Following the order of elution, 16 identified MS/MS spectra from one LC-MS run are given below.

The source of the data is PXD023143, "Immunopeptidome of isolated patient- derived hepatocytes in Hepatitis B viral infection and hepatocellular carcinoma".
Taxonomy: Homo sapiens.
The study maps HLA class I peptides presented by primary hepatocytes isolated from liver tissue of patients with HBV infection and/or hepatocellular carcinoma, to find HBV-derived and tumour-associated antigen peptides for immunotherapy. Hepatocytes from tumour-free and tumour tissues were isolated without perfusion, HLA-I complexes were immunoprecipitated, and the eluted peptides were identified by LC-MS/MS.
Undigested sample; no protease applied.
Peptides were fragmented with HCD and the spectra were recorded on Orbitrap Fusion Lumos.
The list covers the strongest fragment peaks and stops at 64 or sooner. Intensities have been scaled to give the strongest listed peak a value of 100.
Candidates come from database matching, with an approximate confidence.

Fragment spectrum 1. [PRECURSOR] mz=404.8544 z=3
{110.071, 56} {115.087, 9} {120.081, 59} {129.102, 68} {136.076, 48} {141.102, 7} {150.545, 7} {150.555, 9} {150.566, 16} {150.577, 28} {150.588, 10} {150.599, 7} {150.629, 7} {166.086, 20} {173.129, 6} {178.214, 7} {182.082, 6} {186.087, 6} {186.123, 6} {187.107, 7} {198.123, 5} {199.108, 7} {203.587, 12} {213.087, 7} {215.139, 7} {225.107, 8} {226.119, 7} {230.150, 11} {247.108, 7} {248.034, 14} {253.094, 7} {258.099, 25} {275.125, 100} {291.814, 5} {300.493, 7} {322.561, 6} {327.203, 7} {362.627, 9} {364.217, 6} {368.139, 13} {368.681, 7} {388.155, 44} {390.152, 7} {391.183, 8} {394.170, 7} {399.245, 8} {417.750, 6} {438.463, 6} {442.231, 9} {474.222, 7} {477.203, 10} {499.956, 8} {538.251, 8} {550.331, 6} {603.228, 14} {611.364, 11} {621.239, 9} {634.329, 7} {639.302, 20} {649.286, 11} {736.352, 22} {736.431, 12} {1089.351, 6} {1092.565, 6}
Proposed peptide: HHMAPTKDEF
Confidence: 99%
Monoisotopic mass: 1211.5393 Da | Intensity explained: 41% | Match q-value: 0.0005 | Measured neutral mass: 1211.541 Da
Ions assigned: b2 (275.125), imm(F) (120.081), imm(H) (110.071), b3-H2O (388.155), y6 (736.352), y1 (166.086), y5 (639.302), b3++ (203.587), b4 (477.203), internal PTKD (442.231), y4 (538.251), y6++ (368.681), internal PTK (327.203), internal TKDE (474.222)

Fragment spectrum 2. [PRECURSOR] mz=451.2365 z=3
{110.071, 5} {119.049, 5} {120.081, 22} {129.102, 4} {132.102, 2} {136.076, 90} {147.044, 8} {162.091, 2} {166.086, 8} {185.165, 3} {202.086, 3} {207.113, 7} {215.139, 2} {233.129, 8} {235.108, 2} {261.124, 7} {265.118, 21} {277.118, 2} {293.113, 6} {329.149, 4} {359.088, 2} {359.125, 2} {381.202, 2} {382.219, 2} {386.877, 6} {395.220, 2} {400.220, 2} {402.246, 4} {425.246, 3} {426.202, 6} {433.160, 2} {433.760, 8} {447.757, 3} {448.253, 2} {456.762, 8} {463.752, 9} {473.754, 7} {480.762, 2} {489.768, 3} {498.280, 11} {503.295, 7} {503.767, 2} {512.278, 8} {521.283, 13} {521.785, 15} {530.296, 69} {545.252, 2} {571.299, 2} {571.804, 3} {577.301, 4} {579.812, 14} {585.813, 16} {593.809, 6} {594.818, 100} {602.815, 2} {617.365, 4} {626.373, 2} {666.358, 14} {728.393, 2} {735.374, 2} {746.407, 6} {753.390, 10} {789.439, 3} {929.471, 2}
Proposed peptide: YEIARRHPYF
Confidence: 99%
Monoisotopic mass: 1350.6833 Da | Intensity explained: 69% | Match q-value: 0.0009 | Measured neutral mass: 1350.688 Da
Ions assigned: y9++ (594.818), imm(Y) (136.076), y8++ (530.296), imm(F) (120.081), a2 (265.118), y9-H2O++ (585.813), y8-NH3++ (521.785), b7++ (463.752), b8++ (512.278), internal PY-CO (233.129), y1 (166.086), internal PY (261.124), y7++ (473.754), b2 (293.113), b9++ (593.809), y3 (426.202), imm(H) (110.071), y2 (329.149), b6 (789.439), b6++ (395.220), y4-H2O (545.252), b8-NH3++ (503.767), y7-NH3 (929.471)

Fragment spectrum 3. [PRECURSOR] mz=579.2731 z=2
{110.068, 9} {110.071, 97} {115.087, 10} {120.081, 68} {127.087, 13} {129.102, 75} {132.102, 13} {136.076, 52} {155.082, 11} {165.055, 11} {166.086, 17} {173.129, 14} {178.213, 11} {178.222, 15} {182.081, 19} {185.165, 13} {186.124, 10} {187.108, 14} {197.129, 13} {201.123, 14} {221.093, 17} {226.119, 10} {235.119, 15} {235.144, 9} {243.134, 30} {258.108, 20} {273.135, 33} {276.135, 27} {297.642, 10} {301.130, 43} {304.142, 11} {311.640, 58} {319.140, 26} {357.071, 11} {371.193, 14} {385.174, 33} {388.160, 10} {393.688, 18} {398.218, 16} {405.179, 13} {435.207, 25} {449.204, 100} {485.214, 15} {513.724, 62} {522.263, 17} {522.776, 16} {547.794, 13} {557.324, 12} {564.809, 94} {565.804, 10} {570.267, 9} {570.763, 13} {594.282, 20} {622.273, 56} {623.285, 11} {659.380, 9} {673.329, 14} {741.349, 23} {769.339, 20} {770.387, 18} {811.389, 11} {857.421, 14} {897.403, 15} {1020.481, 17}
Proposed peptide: HYSPHFQEI
Confidence: 99%
Monoisotopic mass: 1156.5302 Da | Intensity explained: 60% | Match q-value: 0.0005 | Measured neutral mass: 1156.532 Da
Ions assigned: b7++ (449.204), imm(H) (110.071), imm(F) (120.081), b8++ (513.724), b5++ (311.640), b5 (622.273), imm(Y) (136.076), b2 (301.130), a2 (273.135), b6++ (385.174), y2-H2O (243.134), internal FQ (276.135), a6 (741.349), b6 (769.339), a5 (594.282), internal QE (258.108), y6 (770.387), y8 (1020.481), b4 (485.214), internal PH (235.119), b7 (897.403), y7 (857.421), y5 (673.329), y3-H2O (371.193), y1 (132.102), precursor-NH3++ (570.763), internal FQE (405.179), b3 (388.160), precursor-H2O++ (570.267)

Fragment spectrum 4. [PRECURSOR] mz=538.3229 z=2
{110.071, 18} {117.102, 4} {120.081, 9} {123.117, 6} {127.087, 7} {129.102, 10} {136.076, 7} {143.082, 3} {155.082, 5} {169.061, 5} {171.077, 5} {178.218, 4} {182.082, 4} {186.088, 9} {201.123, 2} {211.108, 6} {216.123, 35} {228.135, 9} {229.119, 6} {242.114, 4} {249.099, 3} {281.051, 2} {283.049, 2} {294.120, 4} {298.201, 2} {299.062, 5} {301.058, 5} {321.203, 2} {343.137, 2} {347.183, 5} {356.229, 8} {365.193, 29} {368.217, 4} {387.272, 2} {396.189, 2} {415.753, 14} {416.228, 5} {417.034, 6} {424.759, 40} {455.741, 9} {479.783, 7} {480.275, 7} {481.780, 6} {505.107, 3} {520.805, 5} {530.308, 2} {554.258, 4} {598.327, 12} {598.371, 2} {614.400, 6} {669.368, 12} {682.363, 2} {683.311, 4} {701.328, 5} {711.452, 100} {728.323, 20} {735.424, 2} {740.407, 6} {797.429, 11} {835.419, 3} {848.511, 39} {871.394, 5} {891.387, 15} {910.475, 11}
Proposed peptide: VQHPNIVRL
Confidence: 99%
Monoisotopic mass: 1074.6298 Da | Intensity explained: 45% | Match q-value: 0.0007 | Measured neutral mass: 1074.631 Da
Ions assigned: y6 (711.452), y7++ (424.759), y7 (848.511), b3 (365.193), imm(H) (110.071), b2 (228.135), y6++ (356.229), y8-NH3++ (480.275), y5 (614.400), b2-NH3 (211.108), b3-H2O (347.183), y3 (387.272)

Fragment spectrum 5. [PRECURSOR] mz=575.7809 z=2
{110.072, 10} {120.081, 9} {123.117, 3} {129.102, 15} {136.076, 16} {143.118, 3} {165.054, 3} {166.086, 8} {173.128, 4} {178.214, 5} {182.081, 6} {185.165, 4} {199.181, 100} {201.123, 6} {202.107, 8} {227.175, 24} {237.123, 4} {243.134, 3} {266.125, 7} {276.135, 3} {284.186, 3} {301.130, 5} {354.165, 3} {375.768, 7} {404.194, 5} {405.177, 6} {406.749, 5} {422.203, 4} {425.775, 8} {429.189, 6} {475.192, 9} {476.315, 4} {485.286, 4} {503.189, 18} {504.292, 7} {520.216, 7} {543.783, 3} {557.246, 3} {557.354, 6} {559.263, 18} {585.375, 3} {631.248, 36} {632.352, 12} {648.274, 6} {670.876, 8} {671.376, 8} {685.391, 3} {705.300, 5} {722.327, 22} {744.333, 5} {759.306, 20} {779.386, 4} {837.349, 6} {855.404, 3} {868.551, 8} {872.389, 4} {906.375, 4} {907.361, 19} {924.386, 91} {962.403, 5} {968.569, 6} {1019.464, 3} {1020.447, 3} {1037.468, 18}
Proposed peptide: IISDYHQQF
Confidence: 99%
Monoisotopic mass: 1149.5455 Da | Intensity explained: 62% | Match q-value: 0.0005 | Measured neutral mass: 1149.547 Da
Ions assigned: a2 (199.181), y7 (924.386), b2 (227.175), y5 (722.327), y7-NH3 (907.361), internal SDYH (503.189), y4 (559.263), y8 (1037.468), imm(Y) (136.076), imm(H) (110.072), imm(F) (120.081), y1 (166.086), internal HQ (266.125), internal IS (201.123), y3-NH3 (405.177), internal YHQ (429.189), y6 (837.349), y5-NH3 (705.300), internal YH (301.130), y3-H2O (404.194), y7-H2O (906.375), y3 (422.203), internal IS-CO (173.128), y8-H2O (1019.464), internal YHQQ (557.246), y8-NH3 (1020.447), y2-H2O (276.135)

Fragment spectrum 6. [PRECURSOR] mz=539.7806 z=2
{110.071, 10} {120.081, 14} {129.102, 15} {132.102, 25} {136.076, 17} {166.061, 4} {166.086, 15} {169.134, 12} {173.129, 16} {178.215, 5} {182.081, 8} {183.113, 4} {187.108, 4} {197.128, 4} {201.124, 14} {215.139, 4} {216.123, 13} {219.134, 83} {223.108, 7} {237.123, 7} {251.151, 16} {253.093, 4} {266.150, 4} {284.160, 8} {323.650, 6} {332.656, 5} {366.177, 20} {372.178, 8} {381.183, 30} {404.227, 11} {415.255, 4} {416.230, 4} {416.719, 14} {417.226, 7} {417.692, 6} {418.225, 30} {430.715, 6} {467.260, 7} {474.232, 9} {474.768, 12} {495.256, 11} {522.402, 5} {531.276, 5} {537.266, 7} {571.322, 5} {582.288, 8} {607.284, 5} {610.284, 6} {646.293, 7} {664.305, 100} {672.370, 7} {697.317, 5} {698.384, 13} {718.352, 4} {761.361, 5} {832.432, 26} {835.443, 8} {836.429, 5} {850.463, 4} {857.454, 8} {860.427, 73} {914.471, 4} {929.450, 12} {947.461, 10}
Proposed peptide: IHDPSGGPVSL
Confidence: 99%
Monoisotopic mass: 1077.5455 Da | Intensity explained: 63% | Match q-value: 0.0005 | Measured neutral mass: 1077.547 Da
Ions assigned: b7 (664.305), y2 (219.134), b9 (860.427), b8++ (381.183), a9 (832.432), y1 (132.102), b3 (366.177), b2 (251.151), y2-H2O (201.124), b10-H2O (929.450), internal PV-CO (169.134), internal PSGGPV (495.256), imm(H) (110.071), b10 (947.461), b10++ (474.232), internal PVS (284.160), b8-H2O++ (372.178), b7-H2O (646.293), b7-H2O++ (323.650), b9++ (430.715), b6 (607.284), b7++ (332.656), b8 (761.361), internal PV (197.128), internal HD (253.093), internal VS (187.108), y4 (415.255), internal PVS-H2O (266.150)

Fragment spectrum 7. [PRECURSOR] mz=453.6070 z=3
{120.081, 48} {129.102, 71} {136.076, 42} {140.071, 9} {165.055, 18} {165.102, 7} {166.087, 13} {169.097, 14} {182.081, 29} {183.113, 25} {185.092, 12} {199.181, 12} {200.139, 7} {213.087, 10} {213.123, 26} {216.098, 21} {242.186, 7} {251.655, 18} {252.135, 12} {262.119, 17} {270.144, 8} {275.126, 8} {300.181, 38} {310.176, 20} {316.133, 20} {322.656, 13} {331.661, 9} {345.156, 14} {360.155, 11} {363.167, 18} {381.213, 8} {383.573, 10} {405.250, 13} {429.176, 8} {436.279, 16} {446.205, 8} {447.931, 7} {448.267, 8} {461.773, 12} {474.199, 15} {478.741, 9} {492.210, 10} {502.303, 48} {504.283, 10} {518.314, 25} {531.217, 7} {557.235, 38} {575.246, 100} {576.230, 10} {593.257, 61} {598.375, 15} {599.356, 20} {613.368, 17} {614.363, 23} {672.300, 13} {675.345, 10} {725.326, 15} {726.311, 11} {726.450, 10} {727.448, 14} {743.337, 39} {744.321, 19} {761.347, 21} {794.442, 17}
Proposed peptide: [Gln->pyro-Glu]-QVILKKGDIAKY
Confidence: 90%
Monoisotopic mass: 1357.7969 Da | Intensity explained: 16% | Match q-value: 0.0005 | Measured neutral mass: 1357.799 Da
Ions assigned: imm(Y) (136.076), y1 (182.081), y9++ (518.314), a2 (183.113), y2 (310.176), y7 (794.442), y8++ (461.773), y10+++ (383.573), precursor-NH3+++ iso1 (448.267), y3 (381.213), precursor-NH3+++ (447.931)

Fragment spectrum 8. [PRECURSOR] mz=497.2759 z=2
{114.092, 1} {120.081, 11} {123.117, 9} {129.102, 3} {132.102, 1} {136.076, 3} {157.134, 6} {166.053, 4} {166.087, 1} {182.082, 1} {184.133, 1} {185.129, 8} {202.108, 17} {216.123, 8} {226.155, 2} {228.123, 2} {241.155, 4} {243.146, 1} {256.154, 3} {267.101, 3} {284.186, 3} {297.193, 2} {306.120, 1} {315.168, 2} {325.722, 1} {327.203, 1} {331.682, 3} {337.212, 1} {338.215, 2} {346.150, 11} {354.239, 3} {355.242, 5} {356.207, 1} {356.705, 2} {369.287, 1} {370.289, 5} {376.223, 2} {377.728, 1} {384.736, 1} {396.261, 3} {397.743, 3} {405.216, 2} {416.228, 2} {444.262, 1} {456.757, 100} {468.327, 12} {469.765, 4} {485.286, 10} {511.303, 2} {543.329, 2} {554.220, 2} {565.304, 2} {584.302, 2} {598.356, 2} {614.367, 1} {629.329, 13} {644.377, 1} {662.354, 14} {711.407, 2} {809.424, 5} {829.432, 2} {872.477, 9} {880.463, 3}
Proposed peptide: IAFPKAVTM[Oxidation]
Confidence: 99%
Monoisotopic mass: 992.5365 Da | Intensity explained: 19% | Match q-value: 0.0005 | Measured neutral mass: 992.537 Da
Ions assigned: y6 (662.354), imm(F) (120.081), b2 (185.129), a2 (157.134), y7 (809.424), y1 (166.053), y2 (267.101), y8 (880.463), y6++ (331.682), y7++ (405.216), y6-CH4SO (598.356), y5 (565.304)

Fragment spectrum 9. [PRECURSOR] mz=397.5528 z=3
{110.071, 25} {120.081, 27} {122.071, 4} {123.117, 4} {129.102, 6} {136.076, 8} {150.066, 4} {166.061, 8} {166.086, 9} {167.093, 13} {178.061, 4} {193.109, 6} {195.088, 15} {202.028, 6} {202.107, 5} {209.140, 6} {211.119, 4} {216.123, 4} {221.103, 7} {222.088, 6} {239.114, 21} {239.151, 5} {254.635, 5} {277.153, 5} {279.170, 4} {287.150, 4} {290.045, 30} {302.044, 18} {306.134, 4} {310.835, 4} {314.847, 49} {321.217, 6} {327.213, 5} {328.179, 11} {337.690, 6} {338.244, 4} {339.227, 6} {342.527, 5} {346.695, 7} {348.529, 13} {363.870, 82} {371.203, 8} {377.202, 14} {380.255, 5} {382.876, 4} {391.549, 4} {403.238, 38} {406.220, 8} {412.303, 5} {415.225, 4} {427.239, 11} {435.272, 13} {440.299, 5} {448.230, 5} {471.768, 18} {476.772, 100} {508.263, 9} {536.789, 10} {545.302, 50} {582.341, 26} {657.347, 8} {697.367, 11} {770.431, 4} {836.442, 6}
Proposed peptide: THVRDFRLF
Confidence: 99%
Monoisotopic mass: 1189.6356 Da | Intensity explained: 52% | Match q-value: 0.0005 | Measured neutral mass: 1189.637 Da
Ions assigned: y7++ (476.772), y8+++ (363.870), y8++ (545.302), imm(F) (120.081), y4 (582.341), imm(H) (110.071), b2 (239.114), y3 (435.272), y5 (697.367), y6++ (427.239), y8-NH3++ (536.789), internal HVRD (508.263), y1 (166.086), internal VRD (371.203), b2-H2O (221.103), y6-NH3 (836.442), b7-NH3++ (448.230), a2 (211.119), y2 (279.170), precursor-H2O+++ (391.549)

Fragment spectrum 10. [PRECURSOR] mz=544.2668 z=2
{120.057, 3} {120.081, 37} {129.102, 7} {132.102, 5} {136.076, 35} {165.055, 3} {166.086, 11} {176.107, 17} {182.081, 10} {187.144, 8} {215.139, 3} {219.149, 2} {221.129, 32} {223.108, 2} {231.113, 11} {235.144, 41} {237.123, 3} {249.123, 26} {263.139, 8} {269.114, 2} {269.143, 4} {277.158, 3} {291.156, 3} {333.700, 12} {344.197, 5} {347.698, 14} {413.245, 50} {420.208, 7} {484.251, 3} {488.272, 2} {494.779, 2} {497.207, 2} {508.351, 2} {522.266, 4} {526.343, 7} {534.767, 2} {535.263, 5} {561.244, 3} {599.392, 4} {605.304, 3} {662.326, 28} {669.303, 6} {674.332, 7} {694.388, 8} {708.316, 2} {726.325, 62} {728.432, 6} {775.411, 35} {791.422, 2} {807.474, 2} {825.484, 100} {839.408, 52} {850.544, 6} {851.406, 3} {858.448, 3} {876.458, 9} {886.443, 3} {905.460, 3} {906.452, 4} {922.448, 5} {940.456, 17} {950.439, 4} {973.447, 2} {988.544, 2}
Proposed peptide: FTIGM[Oxidation]REAF
Confidence: 99%
Monoisotopic mass: 1086.5168 Da | Intensity explained: 47% | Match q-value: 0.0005 | Measured neutral mass: 1086.519 Da
Ions assigned: y6 (726.325), y7 (839.408), imm(F) (120.081), y7-CH4SO (775.411), a2 (221.129), y6-CH4SO (662.326), b2 (249.123), y8 (940.456), y1 (166.086), b2-H2O (231.113), y8-CH4SO (876.458), y7++ (420.208), y5 (669.303), b3-H2O (344.197), b8 (922.448), precursor-H2O++ (535.263), y4 (522.266), y2 (237.123), b8-CH4SO (858.448), y5-CH4SO (605.304), b7 (851.406), y6-H2O (708.316)

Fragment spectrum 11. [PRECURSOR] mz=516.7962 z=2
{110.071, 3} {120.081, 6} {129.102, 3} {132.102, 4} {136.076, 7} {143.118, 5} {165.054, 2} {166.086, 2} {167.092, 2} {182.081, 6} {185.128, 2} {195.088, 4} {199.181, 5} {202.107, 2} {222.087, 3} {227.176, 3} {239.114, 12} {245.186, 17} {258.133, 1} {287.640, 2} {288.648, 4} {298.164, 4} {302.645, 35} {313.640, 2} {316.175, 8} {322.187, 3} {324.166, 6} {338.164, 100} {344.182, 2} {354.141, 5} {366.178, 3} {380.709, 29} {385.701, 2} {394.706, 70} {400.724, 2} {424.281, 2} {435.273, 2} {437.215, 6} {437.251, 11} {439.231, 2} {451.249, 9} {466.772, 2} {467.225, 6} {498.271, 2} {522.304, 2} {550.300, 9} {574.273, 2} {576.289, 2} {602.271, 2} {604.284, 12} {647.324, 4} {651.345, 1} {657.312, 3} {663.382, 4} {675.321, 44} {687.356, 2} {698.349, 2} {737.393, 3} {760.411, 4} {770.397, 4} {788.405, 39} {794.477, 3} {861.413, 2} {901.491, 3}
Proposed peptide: THDIHALIL
Confidence: 99%
Monoisotopic mass: 1031.5764 Da | Intensity explained: 72% | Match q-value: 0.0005 | Measured neutral mass: 1031.578 Da
Ions assigned: b6++ (338.164), b7++ (394.706), b6 (675.321), b7 (788.405), b5++ (302.645), y2 (245.186), b5 (604.284), b2 (239.114), b8++ (451.249), internal DIHA (437.215), b4 (467.225), b3 (354.141), a7 (760.411), y1 (132.102), b7-H2O (770.397), a6 (647.324), y2-H2O (227.176), y7 (794.477), b8 (901.491), internal IHA (322.187), internal HDI (366.178), b6-H2O (657.312), imm(H) (110.071), a4 (439.231), a5 (576.289), b7-H2O++ (385.701), internal AL (185.128), internal IHAL (435.273)

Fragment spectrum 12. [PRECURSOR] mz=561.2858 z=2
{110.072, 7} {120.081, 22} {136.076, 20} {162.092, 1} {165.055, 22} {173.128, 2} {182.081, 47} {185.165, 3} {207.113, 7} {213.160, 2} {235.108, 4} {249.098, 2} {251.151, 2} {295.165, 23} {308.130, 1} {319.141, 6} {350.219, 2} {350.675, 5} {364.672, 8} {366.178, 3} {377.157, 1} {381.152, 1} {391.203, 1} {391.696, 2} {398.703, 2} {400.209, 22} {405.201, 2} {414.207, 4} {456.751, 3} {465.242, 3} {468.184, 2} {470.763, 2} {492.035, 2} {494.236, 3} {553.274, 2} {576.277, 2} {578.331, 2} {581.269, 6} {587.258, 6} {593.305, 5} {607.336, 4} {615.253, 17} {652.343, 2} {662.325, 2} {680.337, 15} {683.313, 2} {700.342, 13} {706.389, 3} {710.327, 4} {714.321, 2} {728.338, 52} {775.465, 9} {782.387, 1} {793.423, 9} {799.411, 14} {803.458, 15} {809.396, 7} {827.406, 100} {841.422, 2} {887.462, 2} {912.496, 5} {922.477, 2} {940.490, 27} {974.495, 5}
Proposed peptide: FSQDHLVIY
Confidence: 98%
Monoisotopic mass: 1120.5553 Da | Intensity explained: 73% | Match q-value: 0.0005 | Measured neutral mass: 1120.557 Da
Ions assigned: b7 (827.406), b6 (728.338), y1 (182.081), b8 (940.490), y2 (295.165), imm(F) (120.081), imm(Y) (136.076), b5 (615.253), a7 (799.411), a6 (700.342), b6++ (364.672), imm(H) (110.072), b7-H2O (809.396), a2 (207.113), a5 (587.258), a8 (912.496), y8 (974.495), b6-H2O (710.327), b2 (235.108), b7++ (414.207), internal DHL (366.178), internal LV-CO (185.165), internal QDHL (494.236), b8-H2O (922.477), internal SQDH (468.184), internal LV (213.160), internal HL (251.151), internal HLV (350.219), y7 (887.462), b7-H2O++ (405.201), b5++ (308.130), internal QDH (381.152)

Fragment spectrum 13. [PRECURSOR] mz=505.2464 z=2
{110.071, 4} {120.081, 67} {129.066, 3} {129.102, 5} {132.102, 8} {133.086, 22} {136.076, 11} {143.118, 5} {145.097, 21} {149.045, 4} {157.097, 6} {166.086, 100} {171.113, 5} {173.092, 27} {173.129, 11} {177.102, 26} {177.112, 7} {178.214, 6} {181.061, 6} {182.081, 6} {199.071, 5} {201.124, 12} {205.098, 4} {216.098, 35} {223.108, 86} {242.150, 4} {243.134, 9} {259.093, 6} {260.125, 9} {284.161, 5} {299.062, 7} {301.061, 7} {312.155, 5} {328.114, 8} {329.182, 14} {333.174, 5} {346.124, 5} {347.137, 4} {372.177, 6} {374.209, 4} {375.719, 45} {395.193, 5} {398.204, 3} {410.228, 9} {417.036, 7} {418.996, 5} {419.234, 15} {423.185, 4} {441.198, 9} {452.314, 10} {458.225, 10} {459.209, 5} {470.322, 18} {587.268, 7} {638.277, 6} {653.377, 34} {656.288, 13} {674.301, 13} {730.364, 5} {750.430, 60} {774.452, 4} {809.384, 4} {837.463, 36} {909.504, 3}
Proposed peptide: SQIEESLGF
Confidence: 99%
Monoisotopic mass: 1008.4764 Da | Intensity explained: 42% | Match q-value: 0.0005 | Measured neutral mass: 1008.478 Da
Ions assigned: y1 (166.086), y2 (223.108), imm(F) (120.081), b2 (216.098), b3 (329.182), b6 (674.301), b6-H2O (656.288), b4 (458.225), b4-NH3 (441.198), internal EES-H2O (328.114), b5 (587.268), internal IEE (372.177), internal IEES (459.209), b2-NH3 (199.071), internal EES (346.124), b3-NH3 (312.155), y2-H2O (205.098)

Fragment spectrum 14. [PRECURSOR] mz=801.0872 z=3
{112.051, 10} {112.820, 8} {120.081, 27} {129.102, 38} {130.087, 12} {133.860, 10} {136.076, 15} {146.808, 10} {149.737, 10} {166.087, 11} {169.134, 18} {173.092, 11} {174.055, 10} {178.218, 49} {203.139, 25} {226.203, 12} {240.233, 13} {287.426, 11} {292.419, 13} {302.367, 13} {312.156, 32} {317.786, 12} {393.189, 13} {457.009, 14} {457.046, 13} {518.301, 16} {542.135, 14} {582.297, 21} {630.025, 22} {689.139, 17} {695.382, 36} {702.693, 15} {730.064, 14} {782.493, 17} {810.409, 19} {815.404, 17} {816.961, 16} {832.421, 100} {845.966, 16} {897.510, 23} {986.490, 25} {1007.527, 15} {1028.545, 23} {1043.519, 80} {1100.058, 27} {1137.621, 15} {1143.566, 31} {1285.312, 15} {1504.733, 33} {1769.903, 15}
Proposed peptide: KIEFEGQPVDFVDPNKQNLIA
Confidence: 90%
Monoisotopic mass: 2400.2325 Da | Intensity explained: 49% | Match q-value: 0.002 | Measured neutral mass: 2400.240 Da
Ions assigned: b7 (832.421), b18++ (1043.519), internal PNKQNL (695.382), b13 (1504.733), internal PVD (312.156), b10 (1143.566), imm(F) (120.081), b19++ (1100.058), y2 (203.139), b17++ (986.490), y8 (897.510), b9 (1028.545), internal PNKQN (582.297), b7-NH3 (815.404), b4 (518.301)

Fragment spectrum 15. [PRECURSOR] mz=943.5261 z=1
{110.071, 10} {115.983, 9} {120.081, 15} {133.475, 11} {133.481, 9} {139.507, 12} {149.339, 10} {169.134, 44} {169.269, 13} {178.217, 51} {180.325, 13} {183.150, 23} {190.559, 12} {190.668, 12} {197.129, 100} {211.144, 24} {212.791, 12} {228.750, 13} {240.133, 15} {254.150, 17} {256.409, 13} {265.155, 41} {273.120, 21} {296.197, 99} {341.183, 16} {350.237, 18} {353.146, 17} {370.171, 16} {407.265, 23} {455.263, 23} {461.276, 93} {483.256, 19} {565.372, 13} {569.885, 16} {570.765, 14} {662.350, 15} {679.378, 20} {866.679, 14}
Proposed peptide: GQSPLPVVF
Confidence: 98%
Monoisotopic mass: 942.5175 Da | Intensity explained: 44% | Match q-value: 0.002 | Measured neutral mass: 942.519 Da
Ions assigned: internal PVV (296.197), y4 (461.276), y2 (265.155), a5 (455.263), internal PLPV (407.265), b3 (273.120), b7 (679.378), b5 (483.256), b4-NH3 (353.146), b4 (370.171), imm(F) (120.081), b7-NH3 (662.350)

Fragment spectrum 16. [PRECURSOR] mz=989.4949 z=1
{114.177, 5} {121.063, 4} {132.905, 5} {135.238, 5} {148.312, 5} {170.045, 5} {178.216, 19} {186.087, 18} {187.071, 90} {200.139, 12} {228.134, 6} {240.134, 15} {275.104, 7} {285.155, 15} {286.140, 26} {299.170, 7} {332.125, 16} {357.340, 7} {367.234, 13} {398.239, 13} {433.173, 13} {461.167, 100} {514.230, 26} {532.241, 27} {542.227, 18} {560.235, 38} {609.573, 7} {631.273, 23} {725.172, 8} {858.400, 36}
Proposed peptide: [Gln->pyro-Glu]-QYGEVANLL
Confidence: 99%
Monoisotopic mass: 988.4866 Da | Intensity explained: 79% | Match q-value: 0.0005 | Measured neutral mass: 988.488 Da
Ions assigned: b4 (461.167), internal GE (187.071), b5 (560.235), b8 (858.400), a5 (532.241), internal GEV (286.140), b6 (631.273), internal AN (186.087), b5-H2O (542.227), b3 (332.125), internal VAN (285.155), a4 (433.173), internal VANL (398.239), internal NL-CO (200.139), b2 (275.104), internal ANL (299.170), internal NL (228.134)